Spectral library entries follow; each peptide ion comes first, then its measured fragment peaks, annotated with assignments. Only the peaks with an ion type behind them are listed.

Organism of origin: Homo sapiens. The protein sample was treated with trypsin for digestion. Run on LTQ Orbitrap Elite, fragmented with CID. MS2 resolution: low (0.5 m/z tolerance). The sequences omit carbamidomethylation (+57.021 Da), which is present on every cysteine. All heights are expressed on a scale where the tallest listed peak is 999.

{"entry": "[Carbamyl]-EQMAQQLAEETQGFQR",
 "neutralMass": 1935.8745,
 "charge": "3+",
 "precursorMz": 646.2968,
 "peaks": [[301.2, 264, "b2"], [303.1, 216, "y2"], [432.2, 282, "b3 or y3-H2O"], [503.2, 317, "b4"], [507.3, 619, "y4"], [508.3, 194, "y4 isotope"], [533.4, 276, "y9^2+"], [601.5, 999, "b10^2+"], [618.4, 309, "y5-NH3"], [717.9, 223, "y12^2+"], [742.3, 228, "b6-NH3"], [744.6, 765, "b13^2+"], [753.8, 565, "y13^2+"], [817.9, 691, "b14^2+"], [882.8, 395, "y15^2+"], [994.4, 326, "y8"]]}
Match probability: 85%